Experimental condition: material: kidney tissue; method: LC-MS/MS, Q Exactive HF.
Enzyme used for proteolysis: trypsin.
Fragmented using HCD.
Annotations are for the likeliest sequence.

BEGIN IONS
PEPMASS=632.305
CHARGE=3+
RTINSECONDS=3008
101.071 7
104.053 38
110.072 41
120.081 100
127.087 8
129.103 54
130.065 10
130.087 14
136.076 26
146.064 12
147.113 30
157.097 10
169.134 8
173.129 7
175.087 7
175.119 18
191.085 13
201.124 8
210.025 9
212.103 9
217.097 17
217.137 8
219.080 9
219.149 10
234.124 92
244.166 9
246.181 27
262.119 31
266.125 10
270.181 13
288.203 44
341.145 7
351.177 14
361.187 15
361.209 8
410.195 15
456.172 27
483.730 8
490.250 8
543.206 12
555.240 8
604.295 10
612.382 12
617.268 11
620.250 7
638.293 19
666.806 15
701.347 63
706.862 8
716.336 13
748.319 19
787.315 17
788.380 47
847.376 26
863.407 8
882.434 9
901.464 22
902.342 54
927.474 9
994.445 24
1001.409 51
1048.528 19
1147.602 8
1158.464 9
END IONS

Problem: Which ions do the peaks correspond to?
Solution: 147.113 is y1 +K; 246.181 is y2 +V; 361.209 is y3 +D; 490.250 is y4 +E; 604.295 is y5 +N; 701.347 is y6 +P; 351.177 is y6^2; 788.380 is y7 +S; 901.464 is y8 +L; 1048.528 is y9 +F; 1147.602 is y10 +V; 706.862 is y12^2 +HQ; 882.434 is y15^2 +STY; 219.080 is b2 +MS; 620.250 is b5 +TYH; 847.376 is b7 +QV; 994.445 is b8 +F; 129.103 is y1-H2O; 130.087 is y1-NH3; 191.085 is a2; 173.129 is int LS-CO; 201.124 is int LS; 212.103 is int PN; 266.125 is int HQ; 341.145 is int PNE; 456.172 is int PNED; 555.240 is int PNEDV; 101.071 is Imm-Q; 104.053 is Imm-M; 110.072 is Imm-H; 120.081 is Imm-F; 136.076 is Imm-Y

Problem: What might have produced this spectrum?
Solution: MSTYHQVFLSPNEDVK (very high, 99%)

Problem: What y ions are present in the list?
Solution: y1, y2, y3, y4, y5, y6, y7, y8, y9, y10, y12 and y15.

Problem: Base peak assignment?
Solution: The annotation at m/z 120.081 is Imm-F, which stands for the immonium ion of phenylalanine.